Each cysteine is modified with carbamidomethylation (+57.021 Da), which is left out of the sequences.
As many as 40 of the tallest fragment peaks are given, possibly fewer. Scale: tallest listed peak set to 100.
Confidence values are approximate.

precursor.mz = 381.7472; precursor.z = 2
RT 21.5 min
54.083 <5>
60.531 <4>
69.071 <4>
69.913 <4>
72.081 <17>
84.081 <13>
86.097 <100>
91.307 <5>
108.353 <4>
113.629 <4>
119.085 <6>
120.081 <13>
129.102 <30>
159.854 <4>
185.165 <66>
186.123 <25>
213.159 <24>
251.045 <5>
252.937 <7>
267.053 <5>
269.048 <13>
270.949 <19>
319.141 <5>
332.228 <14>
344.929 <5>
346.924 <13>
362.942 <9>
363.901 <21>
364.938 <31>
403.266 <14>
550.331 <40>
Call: IVFAGKK
Certainty: good
Mods: none; Elemental formula: C37H63N9O8; Calculated mass: 761.4800 Da; Explained intensity: 67%; Protein match: Imidazolonepropionase (hutI, A0ABN3ZFY3); Protein positions: 47-53; Neutral mass: 761.480 Da
Peak annotations:
- 72.081: imm(V)
- 84.081: imm(K-NH3)
- 86.097: imm(L/I)
- 120.081: imm(F)
- 129.102: y1-H2O
- 185.165: a2
- 186.123: GK internal
- 213.159: b2
- 332.228: y3
- 403.266: y4
- 550.331: y5

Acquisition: Sample origin: Bacillus atrophaeus ATCC 9372. Sample details: strain: ATCC 9372; material: spores; extract: SDS-PAGE single band, trypsin digest. The peptides come from proteins digested with trypsin. Recorded on Q Exactive HF.